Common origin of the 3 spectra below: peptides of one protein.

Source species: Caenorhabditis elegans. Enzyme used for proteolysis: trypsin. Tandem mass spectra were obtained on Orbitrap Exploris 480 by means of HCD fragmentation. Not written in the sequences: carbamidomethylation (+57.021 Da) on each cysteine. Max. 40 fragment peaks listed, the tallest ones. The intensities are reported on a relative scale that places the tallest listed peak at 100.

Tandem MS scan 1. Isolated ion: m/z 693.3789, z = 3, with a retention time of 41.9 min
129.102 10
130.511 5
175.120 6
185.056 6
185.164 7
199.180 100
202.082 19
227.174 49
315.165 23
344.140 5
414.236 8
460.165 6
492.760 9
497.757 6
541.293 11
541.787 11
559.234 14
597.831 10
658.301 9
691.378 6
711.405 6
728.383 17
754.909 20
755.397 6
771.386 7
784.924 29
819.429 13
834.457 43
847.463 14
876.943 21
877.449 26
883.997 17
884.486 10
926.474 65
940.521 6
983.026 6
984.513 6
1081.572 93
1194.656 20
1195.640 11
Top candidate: IIVDESQVLPHGVSSQLTR
Assignment confidence: 99%
Marked peaks: y1 +R at 175.120, y6 at 691.378, y8 +GV at 847.463, y9 +H at 984.513, y9^2 at 492.760, y10 +P at 1081.572, y10^2 at 541.293, y11 +L at 1194.656, y11^2 at 597.831, y13^2 +QV at 711.405, y14^2 +S at 754.909, y15^2 +E at 819.429, y16^2 +D at 876.943, y17^2 +V at 926.474, y18^2 +I at 983.026, b2 +II at 227.174, b8 at 884.486, a2 at 199.180, int(SQV) at 315.165, int(DESQ) at 460.165, y16^2 iso1 at 877.449

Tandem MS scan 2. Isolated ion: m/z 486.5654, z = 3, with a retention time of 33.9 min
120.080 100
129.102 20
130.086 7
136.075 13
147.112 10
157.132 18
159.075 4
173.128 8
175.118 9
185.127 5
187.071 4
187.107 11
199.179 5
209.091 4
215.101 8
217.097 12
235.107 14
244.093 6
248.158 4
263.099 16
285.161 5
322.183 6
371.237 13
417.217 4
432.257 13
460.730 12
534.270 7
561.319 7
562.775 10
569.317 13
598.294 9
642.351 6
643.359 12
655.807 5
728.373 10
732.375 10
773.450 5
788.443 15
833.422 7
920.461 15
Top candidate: FDAGFSTYHGLSR
Assignment confidence: 99%
Marked peaks: y1 +R at 175.118, y4 +GLS at 432.257, y5 +H at 569.317, y5^2 at 285.161, y6 +Y at 732.375, y7 +T at 833.422, y7^2 at 417.217, y8 +S at 920.461, y8^2 at 460.730, y9^2 +F at 534.270, y10^2 +G at 562.775, y11^2 +A at 598.294, y12^2 +D at 655.807, b2 +FD at 263.099, a2 at 235.107, int(DA-28) at 159.075, int(DA) at 187.071, int(DAG) at 244.093, imm(F) at 120.080, imm(Y) at 136.075

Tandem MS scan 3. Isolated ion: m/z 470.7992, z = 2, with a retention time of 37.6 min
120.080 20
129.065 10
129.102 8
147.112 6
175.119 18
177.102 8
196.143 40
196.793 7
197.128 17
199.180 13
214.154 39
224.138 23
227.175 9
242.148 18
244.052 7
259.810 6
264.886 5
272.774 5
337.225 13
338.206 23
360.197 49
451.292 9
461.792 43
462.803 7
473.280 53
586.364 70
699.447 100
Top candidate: QIILLGQR
Assignment confidence: 99%
Marked peaks: y1 +R at 175.119, y3 +GQ at 360.197, y4 +L at 473.280, y5 +L at 586.364, y6 +I at 699.447, b2 +QI at 242.148, b2-18 at 224.138, b3-18 at 337.225, b3-17 at 338.206, b4-17 at 451.292, a2 at 214.154, precursor-18^2 at 461.792, int(II-28) at 199.180, int(II) at 227.175

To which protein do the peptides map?
RING-type domain-containing protein (CELE_T05A12.4, H2L0J8).